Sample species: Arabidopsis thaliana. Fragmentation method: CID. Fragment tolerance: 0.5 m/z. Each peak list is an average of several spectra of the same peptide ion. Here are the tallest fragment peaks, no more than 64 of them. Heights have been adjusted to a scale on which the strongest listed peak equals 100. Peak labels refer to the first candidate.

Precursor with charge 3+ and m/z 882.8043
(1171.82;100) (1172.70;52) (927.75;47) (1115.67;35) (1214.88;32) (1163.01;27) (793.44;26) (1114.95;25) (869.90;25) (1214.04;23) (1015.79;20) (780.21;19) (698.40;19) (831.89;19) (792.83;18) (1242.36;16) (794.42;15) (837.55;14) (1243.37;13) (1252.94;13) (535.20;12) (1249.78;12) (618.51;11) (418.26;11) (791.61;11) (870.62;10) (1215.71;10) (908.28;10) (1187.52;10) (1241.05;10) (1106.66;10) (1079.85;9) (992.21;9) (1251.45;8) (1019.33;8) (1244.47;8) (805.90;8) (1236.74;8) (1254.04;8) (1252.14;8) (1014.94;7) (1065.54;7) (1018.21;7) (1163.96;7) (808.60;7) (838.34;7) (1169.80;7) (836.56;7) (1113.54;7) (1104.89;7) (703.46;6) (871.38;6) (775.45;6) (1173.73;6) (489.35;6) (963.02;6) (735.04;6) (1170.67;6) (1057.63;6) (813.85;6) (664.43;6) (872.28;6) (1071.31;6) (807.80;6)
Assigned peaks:
y4 535.20
y5 +E 664.43
y6 +E 793.44
y7 +D 908.28
y9^2+ +K(itraq8)Q 735.04
y10^2+ +L 791.61
y14^2+ 1014.94
y15^2+ +E 1079.85
y16^2+ +A 1114.95
b1 +(itraq8)-L 418.26
b2 +A 489.35
b3 +E 618.51
b7 1065.54
b9^2+ +LK(itraq8) 805.90
b10^2+ +Q 869.90
b11^2+ +D 927.75
b12^2+ +E 992.21
b14^2+ +EN 1113.54
b15^2+ +F 1187.52
b16^2+ +V 1236.74
y6-H2O 775.45
y6 13C 794.42
Proposed sequence: (itraq8)-LAEGFNELK(itraq8)QDEENFVR
Confidence: 0.99
PTMs: an iTRAQ 8-plex tag on the N-terminus and an iTRAQ 8-plex tag on K9
Monoisotopic mass: 2645.3911 Da
Matched intensity: 31%
Protein's organism: Arabidopsis thaliana